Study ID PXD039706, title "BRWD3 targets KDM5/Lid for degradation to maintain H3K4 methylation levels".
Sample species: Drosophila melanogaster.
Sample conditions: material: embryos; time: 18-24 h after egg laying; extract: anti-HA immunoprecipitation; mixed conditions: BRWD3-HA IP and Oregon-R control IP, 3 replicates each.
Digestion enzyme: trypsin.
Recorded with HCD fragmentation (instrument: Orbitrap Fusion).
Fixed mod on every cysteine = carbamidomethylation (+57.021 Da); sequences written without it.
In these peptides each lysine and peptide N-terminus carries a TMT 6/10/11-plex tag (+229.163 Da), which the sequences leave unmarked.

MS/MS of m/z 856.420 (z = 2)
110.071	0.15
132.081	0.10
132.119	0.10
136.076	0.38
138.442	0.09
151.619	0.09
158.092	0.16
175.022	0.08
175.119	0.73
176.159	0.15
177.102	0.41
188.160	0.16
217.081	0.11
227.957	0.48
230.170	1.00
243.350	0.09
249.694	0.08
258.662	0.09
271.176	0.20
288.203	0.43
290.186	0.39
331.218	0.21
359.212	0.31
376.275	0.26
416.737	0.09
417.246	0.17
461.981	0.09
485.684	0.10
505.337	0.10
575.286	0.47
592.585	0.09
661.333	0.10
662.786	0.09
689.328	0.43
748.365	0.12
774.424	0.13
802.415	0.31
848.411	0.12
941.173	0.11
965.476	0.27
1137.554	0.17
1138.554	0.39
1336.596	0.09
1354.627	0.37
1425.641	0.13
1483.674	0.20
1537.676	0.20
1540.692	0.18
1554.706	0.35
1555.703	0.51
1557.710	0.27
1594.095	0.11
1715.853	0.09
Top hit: ETDNLYNSEELR (0.99)
Elemental formula: C69[13C]4H115N18[15N]O28
Share of listed intensity explained: 46%
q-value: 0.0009
Measured neutral mass: 1710.825 Da
Order not shown by the fragments: T2-D3, N7-E9
Labelled peaks: 175.119: y1; 288.203: y2; 417.246: y3; 1137.554: y9; 359.212: b1; 575.286: b3; 689.328: b4; 802.415: b5; 965.476: b6; 158.092: y1-17; 271.176: y2-17; 1336.596: y11-17; 331.218: a1; 661.333: a4; 774.424: a5; 136.076: imm(Y); 230.170: tag ion